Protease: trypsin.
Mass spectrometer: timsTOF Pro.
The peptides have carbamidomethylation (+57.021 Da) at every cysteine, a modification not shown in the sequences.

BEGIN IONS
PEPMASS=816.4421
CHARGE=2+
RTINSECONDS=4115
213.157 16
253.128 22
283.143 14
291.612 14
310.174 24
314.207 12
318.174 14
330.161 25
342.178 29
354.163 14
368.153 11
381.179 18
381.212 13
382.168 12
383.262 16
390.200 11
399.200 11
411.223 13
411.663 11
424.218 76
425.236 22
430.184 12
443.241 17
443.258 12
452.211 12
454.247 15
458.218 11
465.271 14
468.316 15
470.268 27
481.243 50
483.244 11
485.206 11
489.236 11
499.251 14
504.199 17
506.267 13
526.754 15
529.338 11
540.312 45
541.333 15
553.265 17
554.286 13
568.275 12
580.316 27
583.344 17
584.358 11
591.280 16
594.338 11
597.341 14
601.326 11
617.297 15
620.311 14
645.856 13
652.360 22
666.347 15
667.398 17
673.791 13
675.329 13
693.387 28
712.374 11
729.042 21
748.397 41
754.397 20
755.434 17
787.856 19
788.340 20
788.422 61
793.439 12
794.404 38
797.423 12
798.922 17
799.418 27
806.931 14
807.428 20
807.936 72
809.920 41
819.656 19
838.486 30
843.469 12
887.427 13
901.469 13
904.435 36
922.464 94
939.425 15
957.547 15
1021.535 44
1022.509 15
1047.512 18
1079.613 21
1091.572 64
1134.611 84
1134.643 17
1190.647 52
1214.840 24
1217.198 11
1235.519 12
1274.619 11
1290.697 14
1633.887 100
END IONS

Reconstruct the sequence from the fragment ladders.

A neutral mass of 1630.870 Da follows from the precursor at m/z 816.4421 with charge 2+.

y series, reading in from the C-terminus, initial value water plus a proton (19.018):
y2 310.174: +291.156 = possibly K + Y (order not shown)
y3 424.218: +114.044 = N
y4 553.265: +129.047 = E
y5 666.347: +113.082 = L/I
y6 794.404: +128.057 = Q
y7 922.464: +128.060 = Q
y8 1021.535: +99.071 = V
y9 1134.611: +113.076 = L/I
y ion 1290.697: +156.086 = possibly R, or G + V (order not shown)
Final y -> MH+: 341.18 = a stretch of undetermined residues

Stepping through the b ions from the N-terminus, beginning from a proton (1.007):
b ion 342.178: +341.171 = a stretch of undetermined residues
b ion 399.200: +57.022 = G
b ion 838.486: +439.286 = a stretch of undetermined residues
b ion 1079.613: +241.127 = possibly L/I + Q (order not shown)

Given the precursor mass, the b ion at 399.200 and the y ion at 1134.611 break bonds that are 99.07 apart: V

Reading, N- to C-terminus: [341.171 Da]GVLVQQLEN[291.156 Da] (unresolved stretches are given as masses). L stands for leucine or isoleucine, which have the same mass.

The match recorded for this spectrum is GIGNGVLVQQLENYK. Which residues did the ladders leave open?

GIGN weighs 341.170, for the gap of 341.171.
YK weighs 291.158, for the gap of 291.156.
Calculated mass 1630.868 Da; observed 1630.870 Da.

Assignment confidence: secure
Annotated peaks:
ion	m/z
y2+	310.174
y3+	424.218
y4+	553.265
y5+	666.347
y6+	794.404
y7+	922.464
y8+	1021.535
y9+	1134.611
y11+	1290.697
y11++	645.856
b4+	342.178
b5+	399.200
b9+	838.486
b11+	1079.613
b5-NH3+	382.168
b6-NH3+	481.243
b8-NH3+	693.387
b12-H2O+	1190.647
precursor-H2O++	807.428
precursor-NH3++	807.936
int QQLE	499.251